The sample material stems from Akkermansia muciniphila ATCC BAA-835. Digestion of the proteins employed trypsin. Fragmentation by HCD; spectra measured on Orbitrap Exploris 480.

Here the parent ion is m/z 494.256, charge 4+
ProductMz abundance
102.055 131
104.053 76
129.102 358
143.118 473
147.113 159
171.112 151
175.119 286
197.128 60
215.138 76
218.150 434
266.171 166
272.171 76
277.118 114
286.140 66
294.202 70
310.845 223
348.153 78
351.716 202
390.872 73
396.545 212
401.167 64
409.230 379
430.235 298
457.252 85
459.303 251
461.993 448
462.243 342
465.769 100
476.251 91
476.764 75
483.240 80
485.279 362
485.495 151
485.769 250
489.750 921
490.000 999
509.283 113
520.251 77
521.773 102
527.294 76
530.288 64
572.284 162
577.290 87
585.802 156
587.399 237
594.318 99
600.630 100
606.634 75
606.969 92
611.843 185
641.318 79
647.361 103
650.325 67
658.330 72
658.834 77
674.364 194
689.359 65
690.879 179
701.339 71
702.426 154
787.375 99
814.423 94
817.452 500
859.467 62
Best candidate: ELRQMEQENRESLRR 99%
Modifications: none; Chemical formula: C78H136N30O28S; Backbone bonds with an ion: 8 of 14; Protein match: Uncharacterized protein (Amuc_1394, B2UKU5); Position in protein: 119-133; Observed mass: 1972.995 Da
Fragment ions: 102.055: a1 | 104.053: M immonium | 175.119: y1 | 215.138: a2 | 266.171: y4++ | 310.845: y7+++ | 396.545: y9+++ | 457.252: y7-NH3++ | 461.993: y14++++ | 462.243: y14++++ M+1 | 465.769: y7++ | 483.240: y11+++ | 489.750: precursor-H2O++++ | 490.000: precursor-NH3++++ | 509.283: b4-H2O | 521.773: y8-NH3++ | 527.294: b4 | 530.288: y8++ | 585.802: y9-NH3++ | 594.318: y9++ | 600.630: b14+++ | 650.325: y10-NH3++ | 658.330: b5 | 658.834: y10++ | 787.375: b6